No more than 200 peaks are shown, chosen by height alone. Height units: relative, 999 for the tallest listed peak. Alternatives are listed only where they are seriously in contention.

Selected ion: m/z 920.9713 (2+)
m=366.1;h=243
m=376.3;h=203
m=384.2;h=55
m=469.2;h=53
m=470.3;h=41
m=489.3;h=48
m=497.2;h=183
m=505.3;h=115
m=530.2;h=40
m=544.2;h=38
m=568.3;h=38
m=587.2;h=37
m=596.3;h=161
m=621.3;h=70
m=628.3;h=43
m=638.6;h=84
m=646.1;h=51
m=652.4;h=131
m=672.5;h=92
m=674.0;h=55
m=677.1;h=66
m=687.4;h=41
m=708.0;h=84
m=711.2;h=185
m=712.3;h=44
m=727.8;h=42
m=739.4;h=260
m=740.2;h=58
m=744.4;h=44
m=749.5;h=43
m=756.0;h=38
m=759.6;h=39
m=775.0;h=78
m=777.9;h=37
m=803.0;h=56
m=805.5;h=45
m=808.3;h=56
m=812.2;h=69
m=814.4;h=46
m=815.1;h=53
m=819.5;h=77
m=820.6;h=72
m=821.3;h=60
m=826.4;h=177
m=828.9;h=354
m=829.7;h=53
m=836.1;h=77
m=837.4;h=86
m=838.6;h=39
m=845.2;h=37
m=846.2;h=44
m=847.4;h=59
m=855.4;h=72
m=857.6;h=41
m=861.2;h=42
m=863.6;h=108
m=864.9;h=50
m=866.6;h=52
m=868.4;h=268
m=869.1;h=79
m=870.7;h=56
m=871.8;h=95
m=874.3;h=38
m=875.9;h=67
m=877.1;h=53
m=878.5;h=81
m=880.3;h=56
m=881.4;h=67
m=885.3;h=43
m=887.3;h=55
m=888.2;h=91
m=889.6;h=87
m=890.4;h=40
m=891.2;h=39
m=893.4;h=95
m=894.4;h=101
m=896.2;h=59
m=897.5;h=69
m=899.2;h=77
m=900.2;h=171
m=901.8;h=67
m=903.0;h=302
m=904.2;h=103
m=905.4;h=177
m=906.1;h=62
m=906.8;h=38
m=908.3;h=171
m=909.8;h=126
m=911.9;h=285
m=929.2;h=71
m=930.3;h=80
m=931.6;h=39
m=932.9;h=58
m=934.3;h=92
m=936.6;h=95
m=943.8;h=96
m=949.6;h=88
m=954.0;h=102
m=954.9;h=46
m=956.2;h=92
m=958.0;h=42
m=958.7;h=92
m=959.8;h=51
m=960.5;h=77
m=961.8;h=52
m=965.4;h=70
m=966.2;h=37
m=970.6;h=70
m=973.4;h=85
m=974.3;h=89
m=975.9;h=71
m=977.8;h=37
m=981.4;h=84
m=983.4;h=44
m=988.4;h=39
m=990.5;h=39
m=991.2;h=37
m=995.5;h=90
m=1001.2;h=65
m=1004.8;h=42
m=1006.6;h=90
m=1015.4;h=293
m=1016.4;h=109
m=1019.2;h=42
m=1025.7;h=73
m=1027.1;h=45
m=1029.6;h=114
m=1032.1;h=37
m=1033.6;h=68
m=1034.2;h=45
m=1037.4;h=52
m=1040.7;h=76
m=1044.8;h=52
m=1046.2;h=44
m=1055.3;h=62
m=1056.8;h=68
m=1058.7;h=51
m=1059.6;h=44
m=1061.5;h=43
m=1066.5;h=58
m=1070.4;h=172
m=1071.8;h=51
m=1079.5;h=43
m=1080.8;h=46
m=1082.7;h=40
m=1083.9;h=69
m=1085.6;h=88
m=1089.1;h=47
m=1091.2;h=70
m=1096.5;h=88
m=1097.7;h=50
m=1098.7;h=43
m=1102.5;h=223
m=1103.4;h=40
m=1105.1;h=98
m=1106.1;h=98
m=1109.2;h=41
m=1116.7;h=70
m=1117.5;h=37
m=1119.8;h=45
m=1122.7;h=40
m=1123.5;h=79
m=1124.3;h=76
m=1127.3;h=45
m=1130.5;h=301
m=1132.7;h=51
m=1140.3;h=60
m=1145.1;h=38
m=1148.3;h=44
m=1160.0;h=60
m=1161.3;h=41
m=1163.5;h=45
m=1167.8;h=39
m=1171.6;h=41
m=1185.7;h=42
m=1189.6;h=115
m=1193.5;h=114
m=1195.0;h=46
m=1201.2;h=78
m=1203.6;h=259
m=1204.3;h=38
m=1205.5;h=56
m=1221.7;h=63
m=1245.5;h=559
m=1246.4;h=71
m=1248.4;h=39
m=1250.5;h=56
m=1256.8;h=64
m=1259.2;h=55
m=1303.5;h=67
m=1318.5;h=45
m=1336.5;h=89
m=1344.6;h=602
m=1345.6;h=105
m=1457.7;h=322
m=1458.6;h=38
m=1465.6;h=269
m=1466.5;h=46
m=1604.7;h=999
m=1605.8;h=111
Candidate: HVFIVDDFESFEK[+229.1629] [almost certain]
Modified residues: a TMT 6/10/11-plex tag on K13 | Chemical formula: C84[13C]4H126N17[15N]O25 | Error: +1.9 ppm | Intensity explained: 38% | Cleavages seen: 11 of 12 | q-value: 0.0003 | Protein match: Collagen alpha-1(XII) chain (COL12A1, Q99715) | Residues: 2479-2491 | Organism: Homo sapiens | Measured neutral mass: 1839.928 Da
Peak identities:
376.3,y1
505.3,y2
652.4,y3
739.4,y4
868.4,y5
1015.4,y6
1130.5,y7
1245.5,y8
1344.6,y9
1457.7,y10
1604.7,y11
384.2,b3
497.2,b4
596.3,b5
711.2,b6
826.4,b7
973.4,b8
1102.5,b9
1189.6,b10
1336.5,b11
1465.6,b12
366.1,b3-H2O
1318.5,b11-H2O
568.3,a5
911.9,parent-H2O^2
712.3,b6+i
740.2,y4+i
1016.4,y6+i
1103.4,b9+i
1246.4,y8+i
1345.6,y9+i
1458.6,y10+i
1466.5,b12+i
1605.8,y11+i

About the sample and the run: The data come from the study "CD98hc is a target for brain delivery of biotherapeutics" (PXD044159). Source species: Homo sapiens. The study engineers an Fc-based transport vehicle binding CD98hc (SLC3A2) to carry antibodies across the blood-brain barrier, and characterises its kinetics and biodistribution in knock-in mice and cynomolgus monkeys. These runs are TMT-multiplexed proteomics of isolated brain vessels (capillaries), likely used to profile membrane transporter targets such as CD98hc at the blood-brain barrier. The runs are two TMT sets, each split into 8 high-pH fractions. The proteins were cleaved with trypsin. The peptide ions were fragmented by CID; the mass spectrometer was Orbitrap Fusion. The fragment scans are low resolution (about ±0.5 m/z).